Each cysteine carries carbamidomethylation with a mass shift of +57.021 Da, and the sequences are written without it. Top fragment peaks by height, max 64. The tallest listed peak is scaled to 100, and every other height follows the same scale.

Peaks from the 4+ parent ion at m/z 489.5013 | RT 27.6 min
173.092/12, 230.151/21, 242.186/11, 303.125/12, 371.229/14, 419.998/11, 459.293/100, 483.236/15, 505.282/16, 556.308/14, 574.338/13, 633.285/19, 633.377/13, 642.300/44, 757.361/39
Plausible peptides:
  LKEASETDHQSGVNPSKK (90%)
Theoretical neutral mass: 1953.9756 Da; Precursor mass error: +0.3 ppm; Intensity explained: 74%
Assignments: {"230.151": "y4^2+", "242.186": "b2", "371.229": "b3", "459.293": "y4", "556.308": "y5-17", "633.285": "b12-18^2+", "642.300": "b12^2+", "757.361": "y14^2+"}

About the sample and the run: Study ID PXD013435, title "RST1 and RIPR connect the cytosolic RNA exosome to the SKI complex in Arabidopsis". Sample species: Arabidopsis thaliana. Conditions of this sample: strain: Col-0; material: flower buds. Proteins were digested with trypsin. Spectrometer: Q Exactive.